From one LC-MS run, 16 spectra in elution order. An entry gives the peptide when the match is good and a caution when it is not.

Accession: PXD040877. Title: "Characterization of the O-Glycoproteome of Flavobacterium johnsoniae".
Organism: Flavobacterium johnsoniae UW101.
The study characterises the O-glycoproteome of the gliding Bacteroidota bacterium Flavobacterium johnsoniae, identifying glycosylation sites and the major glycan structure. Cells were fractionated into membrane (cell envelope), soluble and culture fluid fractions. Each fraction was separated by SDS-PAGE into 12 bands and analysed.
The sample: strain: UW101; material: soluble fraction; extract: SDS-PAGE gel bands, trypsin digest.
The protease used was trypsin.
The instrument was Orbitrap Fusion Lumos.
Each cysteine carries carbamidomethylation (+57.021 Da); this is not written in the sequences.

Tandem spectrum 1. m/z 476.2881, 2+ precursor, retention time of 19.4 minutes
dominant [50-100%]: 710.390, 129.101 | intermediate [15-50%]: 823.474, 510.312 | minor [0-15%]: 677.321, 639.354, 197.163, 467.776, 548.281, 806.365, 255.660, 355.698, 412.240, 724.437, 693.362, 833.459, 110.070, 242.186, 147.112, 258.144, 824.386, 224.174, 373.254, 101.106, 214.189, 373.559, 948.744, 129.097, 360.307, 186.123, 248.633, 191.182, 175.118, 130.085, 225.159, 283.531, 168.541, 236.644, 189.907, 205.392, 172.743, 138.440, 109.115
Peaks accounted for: none made
Putative peptide: unknown

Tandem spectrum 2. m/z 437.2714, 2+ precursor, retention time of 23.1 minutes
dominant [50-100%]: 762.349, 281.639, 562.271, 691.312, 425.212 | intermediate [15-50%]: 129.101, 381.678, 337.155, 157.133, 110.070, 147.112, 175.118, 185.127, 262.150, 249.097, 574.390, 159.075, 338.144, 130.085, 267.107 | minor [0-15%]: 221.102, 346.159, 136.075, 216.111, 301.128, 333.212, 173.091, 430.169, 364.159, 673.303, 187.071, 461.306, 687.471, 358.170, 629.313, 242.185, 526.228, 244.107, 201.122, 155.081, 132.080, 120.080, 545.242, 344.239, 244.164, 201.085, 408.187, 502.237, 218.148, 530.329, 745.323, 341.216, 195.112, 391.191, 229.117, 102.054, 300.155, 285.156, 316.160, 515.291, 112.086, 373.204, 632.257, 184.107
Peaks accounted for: 129.101: y1-H2O, 130.085: y1-NH3, 147.112: y1, 159.075: a2, 187.071: b2, 300.155: b3, 333.212: y3, 344.239: y6++, 461.306: y4, 574.390: y5, 687.471: y6
Putative peptide: DAILKSVK, medium

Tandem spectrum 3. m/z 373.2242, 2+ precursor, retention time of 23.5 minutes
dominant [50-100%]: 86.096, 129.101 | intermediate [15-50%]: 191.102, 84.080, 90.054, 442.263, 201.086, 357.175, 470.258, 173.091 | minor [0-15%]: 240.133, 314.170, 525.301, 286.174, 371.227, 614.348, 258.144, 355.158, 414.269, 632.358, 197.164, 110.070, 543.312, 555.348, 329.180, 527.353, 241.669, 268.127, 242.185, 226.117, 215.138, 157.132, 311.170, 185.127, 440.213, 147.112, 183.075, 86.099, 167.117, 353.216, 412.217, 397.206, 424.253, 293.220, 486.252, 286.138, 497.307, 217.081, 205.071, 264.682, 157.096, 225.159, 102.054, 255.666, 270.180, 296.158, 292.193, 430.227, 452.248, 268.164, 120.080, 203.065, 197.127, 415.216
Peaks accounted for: 84.080: immonium K-NH3, 86.096: immonium L/I, 90.054: y1, 102.054: immonium E, 157.132: internal AL-CO, 173.091: y2-H2O, 183.075: internal EA-H2O, 185.127: internal AL, 191.102: y2, 197.127: internal LT-H2O, 201.086: internal EA, 215.138: internal LT, 225.159: b2-NH3, 240.133: internal KE-H2O, 242.185: b2, 258.144: internal KE, 286.174: y3-H2O, 296.158: internal EAL-H2O, 311.170: internal KEA-H2O, 314.170: internal EAL, 329.180: internal KEA, 353.216: b3-H2O, 371.227: b3, 414.269: a4, 415.216: internal EALT, 424.253: b4-H2O, 442.263: b4, 486.252: y5-H2O, 527.353: a5, 555.348: b5, 614.348: y6-H2O, 632.358: y6
Putative peptide: IKEALTA, fairly high

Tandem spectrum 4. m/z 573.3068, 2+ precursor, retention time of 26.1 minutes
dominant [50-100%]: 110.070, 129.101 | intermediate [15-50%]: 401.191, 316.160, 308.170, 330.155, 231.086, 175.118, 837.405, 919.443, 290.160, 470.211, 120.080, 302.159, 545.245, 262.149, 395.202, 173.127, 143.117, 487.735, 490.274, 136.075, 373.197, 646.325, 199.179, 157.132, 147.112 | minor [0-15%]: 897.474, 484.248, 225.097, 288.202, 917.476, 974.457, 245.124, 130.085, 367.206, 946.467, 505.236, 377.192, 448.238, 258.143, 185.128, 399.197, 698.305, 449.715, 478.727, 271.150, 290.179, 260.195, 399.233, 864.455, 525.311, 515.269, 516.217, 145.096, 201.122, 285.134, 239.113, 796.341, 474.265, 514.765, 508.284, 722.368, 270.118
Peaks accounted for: 175.118: y1, 199.179: a2, 288.202: y2, 401.191: y7-NH3++, 646.325: y5, 919.443: y8
Putative peptide: IITATNEDLR, low

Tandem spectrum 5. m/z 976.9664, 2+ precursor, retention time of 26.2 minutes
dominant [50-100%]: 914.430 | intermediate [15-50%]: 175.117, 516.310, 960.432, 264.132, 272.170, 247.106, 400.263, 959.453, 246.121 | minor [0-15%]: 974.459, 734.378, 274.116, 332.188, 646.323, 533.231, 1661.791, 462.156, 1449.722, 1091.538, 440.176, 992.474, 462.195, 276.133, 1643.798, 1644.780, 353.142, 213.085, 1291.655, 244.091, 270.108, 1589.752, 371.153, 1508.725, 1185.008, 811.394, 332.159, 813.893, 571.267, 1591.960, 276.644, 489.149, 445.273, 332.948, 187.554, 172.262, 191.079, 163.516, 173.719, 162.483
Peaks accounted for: none made
Putative peptide: none found

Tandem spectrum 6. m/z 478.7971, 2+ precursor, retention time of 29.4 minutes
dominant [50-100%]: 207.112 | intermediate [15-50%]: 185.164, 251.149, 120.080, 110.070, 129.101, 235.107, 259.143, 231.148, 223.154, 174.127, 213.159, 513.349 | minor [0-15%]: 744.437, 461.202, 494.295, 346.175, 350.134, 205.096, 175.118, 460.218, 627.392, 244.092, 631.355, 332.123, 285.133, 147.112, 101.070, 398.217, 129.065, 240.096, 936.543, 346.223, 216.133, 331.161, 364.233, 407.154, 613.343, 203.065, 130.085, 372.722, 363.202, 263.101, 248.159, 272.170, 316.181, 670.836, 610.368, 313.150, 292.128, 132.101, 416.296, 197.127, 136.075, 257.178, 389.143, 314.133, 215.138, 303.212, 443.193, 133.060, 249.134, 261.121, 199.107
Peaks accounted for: 110.070: immonium H, 120.080: immonium F, 132.101: y1, 185.164: a2, 213.159: b2, 316.181: y5++, 363.202: internal FSK, 364.233: internal ILH, 372.722: y6++, 398.217: internal LHF, 494.295: y4, 610.368: b5, 613.343: y5-H2O, 631.355: y5, 744.437: y6
Putative peptide: VILHFSKL, medium

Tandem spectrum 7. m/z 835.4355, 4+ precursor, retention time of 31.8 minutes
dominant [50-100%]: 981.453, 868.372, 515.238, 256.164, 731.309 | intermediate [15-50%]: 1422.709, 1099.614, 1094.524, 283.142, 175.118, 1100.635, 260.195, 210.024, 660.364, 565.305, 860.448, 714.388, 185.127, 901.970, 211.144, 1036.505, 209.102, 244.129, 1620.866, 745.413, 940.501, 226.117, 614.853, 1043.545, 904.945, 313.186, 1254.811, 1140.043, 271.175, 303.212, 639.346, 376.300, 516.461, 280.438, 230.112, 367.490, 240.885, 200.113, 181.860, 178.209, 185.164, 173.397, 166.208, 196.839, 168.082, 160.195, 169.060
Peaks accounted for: 230.112: internal GAT, 256.164: b3, 313.186: internal AIAG, 515.238: y4, 731.309: y6, 868.372: y7, 981.453: y8, 1094.524: y9, 1422.709: y13
Putative peptide: AAIAGGIAGAKHIHTLAEAYGATVILHTDHCAK, low

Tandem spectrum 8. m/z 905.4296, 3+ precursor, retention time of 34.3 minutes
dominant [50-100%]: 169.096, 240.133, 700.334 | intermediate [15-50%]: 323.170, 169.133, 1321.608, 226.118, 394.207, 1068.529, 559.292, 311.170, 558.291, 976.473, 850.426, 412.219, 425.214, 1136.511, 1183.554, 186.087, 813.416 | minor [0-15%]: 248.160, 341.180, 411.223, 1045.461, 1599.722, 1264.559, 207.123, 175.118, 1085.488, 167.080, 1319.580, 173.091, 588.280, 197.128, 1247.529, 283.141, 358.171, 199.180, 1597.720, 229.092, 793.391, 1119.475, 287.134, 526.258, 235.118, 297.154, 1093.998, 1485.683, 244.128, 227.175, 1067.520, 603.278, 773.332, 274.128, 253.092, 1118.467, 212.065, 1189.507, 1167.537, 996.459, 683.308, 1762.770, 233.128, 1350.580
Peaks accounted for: 175.118: y1, 199.180: a2, 227.175: b2, 411.223: b4-NH3, 558.291: b5-NH3, 603.278: y6, 683.308: y7-NH3, 700.334: y7, 813.416: y8, 976.473: y9, 1119.475: y10-NH3, 1136.511: y10, 1247.529: y11-NH3, 1264.559: y11
Putative peptide: LISNFEDKM[+15.9949]SAVVQCYLPGNEGAR, fairly high

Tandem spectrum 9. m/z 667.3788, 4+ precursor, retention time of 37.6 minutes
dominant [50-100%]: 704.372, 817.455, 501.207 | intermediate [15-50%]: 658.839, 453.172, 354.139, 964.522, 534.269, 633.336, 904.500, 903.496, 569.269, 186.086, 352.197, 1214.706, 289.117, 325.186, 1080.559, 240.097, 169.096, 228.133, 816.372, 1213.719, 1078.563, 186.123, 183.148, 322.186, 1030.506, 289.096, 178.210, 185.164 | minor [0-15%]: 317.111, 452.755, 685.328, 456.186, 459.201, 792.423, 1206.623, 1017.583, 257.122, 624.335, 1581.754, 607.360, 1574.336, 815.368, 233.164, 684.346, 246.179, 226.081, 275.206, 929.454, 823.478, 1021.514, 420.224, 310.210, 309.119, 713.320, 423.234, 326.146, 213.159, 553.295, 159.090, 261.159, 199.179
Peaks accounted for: none made
Putative peptide: unidentified

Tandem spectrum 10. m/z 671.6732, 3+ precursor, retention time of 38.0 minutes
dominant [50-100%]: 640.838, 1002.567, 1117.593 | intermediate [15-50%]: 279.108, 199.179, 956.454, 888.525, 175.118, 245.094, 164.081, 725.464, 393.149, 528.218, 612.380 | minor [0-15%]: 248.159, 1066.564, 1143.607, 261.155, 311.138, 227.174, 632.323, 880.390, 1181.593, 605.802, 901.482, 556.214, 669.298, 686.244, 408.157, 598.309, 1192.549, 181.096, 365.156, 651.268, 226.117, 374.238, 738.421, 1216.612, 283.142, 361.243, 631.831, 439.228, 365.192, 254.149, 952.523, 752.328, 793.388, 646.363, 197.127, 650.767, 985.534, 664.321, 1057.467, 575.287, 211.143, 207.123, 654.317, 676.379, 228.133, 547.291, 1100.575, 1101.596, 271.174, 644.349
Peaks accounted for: 199.179: a2, 227.174: b2, 261.155: y2, 374.238: y3, 738.421: y6, 901.482: y7, 1101.596: y9, 1216.612: y10
Putative peptide: LLPM[+15.9949]YYDSLYNHLLNK, medium

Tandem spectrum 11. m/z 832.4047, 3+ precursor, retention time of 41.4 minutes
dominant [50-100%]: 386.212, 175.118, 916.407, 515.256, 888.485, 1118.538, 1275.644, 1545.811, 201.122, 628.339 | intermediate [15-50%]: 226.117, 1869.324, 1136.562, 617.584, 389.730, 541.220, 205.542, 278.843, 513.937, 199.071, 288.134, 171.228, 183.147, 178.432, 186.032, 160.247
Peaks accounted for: none made
Putative peptide: not identified

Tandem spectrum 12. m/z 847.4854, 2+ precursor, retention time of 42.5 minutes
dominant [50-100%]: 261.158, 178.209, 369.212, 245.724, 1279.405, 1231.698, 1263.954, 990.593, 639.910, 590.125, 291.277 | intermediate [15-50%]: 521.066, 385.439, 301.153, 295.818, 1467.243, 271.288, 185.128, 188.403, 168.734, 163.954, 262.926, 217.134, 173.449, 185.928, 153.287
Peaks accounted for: none made
Putative peptide: no reliable match

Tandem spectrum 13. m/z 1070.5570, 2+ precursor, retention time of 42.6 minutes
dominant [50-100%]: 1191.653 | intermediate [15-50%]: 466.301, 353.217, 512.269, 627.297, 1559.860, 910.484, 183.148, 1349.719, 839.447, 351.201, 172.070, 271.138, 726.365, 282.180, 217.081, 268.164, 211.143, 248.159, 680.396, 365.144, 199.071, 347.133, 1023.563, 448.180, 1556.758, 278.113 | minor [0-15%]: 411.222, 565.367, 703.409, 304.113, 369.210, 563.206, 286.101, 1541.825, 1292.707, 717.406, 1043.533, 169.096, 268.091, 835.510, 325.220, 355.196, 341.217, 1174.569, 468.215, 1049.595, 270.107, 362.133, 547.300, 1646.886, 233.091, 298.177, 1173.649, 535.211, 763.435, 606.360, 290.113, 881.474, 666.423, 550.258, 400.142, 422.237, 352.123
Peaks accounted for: none made
Putative peptide: no peptide assigned
Some peaks fit a peptide that may have been co-isolated: GGYSESPLGTPALALVDTYTK (2+, m/z 1070.54): 248.159: y2, 278.113: b3, 365.144: b4, 411.222: y3, 512.269: y4, 627.297: y5, 726.365: y6, 839.447: y7, 910.484: y8, 1292.707: y12, 1559.860: y15

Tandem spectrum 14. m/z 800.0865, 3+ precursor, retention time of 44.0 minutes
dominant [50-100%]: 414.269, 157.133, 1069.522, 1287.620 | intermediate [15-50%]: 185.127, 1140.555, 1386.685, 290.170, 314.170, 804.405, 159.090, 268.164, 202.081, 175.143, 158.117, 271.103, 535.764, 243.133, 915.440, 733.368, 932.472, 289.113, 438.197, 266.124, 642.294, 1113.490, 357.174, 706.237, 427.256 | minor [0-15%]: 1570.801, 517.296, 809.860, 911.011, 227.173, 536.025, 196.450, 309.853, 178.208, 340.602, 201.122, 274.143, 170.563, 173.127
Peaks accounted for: none made
Putative peptide: unidentified

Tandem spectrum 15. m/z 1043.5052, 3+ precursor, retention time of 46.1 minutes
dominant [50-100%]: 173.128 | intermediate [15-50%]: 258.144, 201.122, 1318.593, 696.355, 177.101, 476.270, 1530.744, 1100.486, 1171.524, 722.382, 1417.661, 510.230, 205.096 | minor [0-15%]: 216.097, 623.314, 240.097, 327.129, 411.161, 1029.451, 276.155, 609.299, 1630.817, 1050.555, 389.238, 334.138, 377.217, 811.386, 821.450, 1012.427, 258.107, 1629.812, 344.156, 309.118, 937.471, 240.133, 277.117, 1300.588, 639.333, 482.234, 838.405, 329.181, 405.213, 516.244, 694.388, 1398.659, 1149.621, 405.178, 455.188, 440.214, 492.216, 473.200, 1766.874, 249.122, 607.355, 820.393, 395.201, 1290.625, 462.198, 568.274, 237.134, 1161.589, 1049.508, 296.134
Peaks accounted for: none made
Putative peptide: unassigned

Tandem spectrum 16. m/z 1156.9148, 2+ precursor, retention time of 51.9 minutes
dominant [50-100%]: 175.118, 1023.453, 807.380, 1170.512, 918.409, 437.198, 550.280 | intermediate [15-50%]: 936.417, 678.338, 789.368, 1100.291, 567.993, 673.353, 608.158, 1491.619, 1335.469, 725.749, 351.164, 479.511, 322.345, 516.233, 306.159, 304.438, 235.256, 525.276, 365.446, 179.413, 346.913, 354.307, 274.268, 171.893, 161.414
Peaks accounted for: none made
Putative peptide: none found